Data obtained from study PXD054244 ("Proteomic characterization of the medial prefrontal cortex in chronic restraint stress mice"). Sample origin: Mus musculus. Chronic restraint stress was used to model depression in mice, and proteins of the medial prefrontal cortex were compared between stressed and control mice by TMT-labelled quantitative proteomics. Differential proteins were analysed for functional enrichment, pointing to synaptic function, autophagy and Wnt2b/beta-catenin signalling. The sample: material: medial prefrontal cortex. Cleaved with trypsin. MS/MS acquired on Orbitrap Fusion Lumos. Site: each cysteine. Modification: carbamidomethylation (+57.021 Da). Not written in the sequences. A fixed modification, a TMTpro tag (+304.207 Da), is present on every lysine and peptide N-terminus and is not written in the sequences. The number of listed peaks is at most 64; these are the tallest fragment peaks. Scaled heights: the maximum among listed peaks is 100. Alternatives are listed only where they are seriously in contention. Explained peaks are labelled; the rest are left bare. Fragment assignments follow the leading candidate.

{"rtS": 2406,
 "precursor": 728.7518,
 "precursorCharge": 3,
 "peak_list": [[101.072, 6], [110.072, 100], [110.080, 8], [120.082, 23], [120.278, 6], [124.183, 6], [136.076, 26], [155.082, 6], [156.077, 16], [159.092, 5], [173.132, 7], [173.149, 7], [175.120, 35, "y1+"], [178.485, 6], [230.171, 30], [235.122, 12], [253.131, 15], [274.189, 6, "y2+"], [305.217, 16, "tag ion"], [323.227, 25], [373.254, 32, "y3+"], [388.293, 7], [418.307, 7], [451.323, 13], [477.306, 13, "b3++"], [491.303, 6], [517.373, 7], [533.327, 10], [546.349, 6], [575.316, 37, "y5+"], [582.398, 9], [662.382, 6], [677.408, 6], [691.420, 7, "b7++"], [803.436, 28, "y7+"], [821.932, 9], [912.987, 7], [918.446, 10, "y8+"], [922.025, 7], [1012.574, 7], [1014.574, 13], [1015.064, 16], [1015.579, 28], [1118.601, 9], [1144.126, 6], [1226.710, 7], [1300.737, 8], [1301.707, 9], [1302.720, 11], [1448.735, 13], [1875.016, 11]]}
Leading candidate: KSELSLDLDSDVVR - confident
Modified residues: only the fixed ones; Cleavages seen: 7 of 13; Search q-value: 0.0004; Neutral mass: 2183.234 Da; Order not shown by the fragments: K1-E3, L4-L6, L8-D9, S10-D11